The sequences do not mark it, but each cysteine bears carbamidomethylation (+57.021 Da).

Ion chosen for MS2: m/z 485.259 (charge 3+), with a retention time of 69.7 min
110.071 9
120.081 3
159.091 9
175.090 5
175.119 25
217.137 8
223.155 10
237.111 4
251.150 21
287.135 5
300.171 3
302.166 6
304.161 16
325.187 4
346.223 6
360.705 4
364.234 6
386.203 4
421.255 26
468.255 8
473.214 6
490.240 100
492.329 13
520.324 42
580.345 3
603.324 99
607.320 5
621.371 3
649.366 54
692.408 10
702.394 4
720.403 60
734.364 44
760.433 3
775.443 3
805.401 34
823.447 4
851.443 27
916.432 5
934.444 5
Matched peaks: y1+ 175.12, y2+ 304.16, y3+ 490.24, y4+ 603.32, y4++ 302.17, y5+ 734.36, y6+ 805.40, y7+ 934.44, b2+ 251.15, b3+ 364.23, b4+ 421.26, b5+ 520.32, b6+ 649.37, b6++ 325.19, b7+ 720.40, b7++ 360.71, b8+ 851.44, y2-NH3+ 287.14, y3-NH3+ 473.21, y3-NH3++ 237.11, y7-H2O+ 916.43, b3-H2O+ 346.22, b7-H2O+ 702.39, a2+ 223.16, a5+ 492.33, a6+ 621.37, a7+ 692.41, a8+ 823.45, internal LW 300.17, imm H 110.07, imm W 159.09
Peptide candidates:
* HLLGVEAMLWER - 0.99
Modifications: none | Chemical formula: C66H104N18O17S | Monoisotopic mass: 1452.7548 Da | Share of listed intensity explained: 94% | Order taken from the database: H1-L2

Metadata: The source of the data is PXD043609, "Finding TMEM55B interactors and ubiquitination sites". Derived from Homo sapiens. Digestion: trypsin. Fragment spectra were generated by HCD and measured on Orbitrap Fusion Lumos.